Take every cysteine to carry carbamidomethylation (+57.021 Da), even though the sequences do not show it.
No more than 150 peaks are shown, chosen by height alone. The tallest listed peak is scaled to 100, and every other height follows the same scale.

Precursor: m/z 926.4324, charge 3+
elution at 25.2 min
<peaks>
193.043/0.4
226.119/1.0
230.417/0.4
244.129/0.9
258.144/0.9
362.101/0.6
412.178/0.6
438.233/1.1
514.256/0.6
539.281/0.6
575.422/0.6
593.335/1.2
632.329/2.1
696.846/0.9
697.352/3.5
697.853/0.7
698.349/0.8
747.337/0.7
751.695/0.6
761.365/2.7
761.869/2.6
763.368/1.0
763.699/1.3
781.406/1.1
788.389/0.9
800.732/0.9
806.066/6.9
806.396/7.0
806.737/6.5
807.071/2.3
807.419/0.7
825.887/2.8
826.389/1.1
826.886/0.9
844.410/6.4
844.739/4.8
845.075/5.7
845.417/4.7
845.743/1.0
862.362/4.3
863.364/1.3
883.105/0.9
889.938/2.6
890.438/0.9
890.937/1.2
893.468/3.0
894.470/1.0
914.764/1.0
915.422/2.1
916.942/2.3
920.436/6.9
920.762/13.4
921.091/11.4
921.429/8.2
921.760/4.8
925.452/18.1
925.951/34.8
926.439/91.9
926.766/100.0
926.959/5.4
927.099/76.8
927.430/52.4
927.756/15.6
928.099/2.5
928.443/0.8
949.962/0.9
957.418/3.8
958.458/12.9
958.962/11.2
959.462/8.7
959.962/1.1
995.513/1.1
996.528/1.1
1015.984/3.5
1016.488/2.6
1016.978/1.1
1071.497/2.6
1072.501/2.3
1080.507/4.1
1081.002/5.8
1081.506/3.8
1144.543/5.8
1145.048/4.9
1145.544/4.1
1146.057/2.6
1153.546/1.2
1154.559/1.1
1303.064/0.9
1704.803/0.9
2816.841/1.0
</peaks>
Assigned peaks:
m/z 593.34: y5
m/z 632.33: y10(2+)
m/z 696.85: y11(2+)
m/z 761.37: y12(2+)
m/z 825.89: y13(2+)
m/z 889.94: y14(2+)
m/z 958.46: y15(2+)
m/z 1015.98: y16(2+)
m/z 1080.51: y17(2+)
m/z 1144.54: y18(2+)
m/z 806.07: y19(3+)
m/z 844.41: y20(3+)
m/z 362.10: b3
m/z 747.34: b6
m/z 862.36: b7
m/z 949.96: y15-17(2+)
m/z 1071.50: y17-18(2+)
m/z 920.44: prec-18(3+)
m/z 920.76: prec-17(3+)
m/z 244.13: internal DK
m/z 258.14: internal KE
m/z 761.87: y12(2+) isotope
m/z 806.40: y19(3+) isotope
m/z 806.74: y19(3+) 2nd isotope
m/z 807.07: y19(3+) 3rd isotope
m/z 826.39: y13(2+) isotope
m/z 826.89: y13(2+) 2nd isotope
m/z 844.74: y20(3+) isotope
m/z 845.08: y20(3+) 2nd isotope
m/z 845.42: y20(3+) 3rd isotope
m/z 863.36: b7 isotope
m/z 890.44: y14(2+) isotope
m/z 890.94: y14(2+) 2nd isotope
m/z 921.09: prec-17(3+) isotope
m/z 921.43: prec-17(3+) 2nd isotope
m/z 921.76: prec-17(3+) 3rd isotope
m/z 958.96: y15(2+) isotope
m/z 959.46: y15(2+) 2nd isotope
m/z 959.96: y15(2+) 3rd isotope
m/z 1016.49: y16(2+) isotope
m/z 1081.00: y17(2+) isotope
m/z 1081.51: y17(2+) 2nd isotope
m/z 1145.05: y18(2+) isotope
m/z 1145.54: y18(2+) 2nd isotope
Ranked matches:
- MDDKKEDHKEEEQERQELFASR - 99%
Mods: none
Chemical formula: C114H181N35O44S
Theoretical neutral mass: 2776.2722 Da
Error: +1.1 ppm
Protein: Msx2-interacting protein (SPEN, Q96T58)
Protein positions: 1508-1529
Neutral mass: 2776.275 Da

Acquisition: Sample origin: Homo sapiens. Sample details: strain: LoVo. Digested with trypsin. Method used for fragmentation: HCD.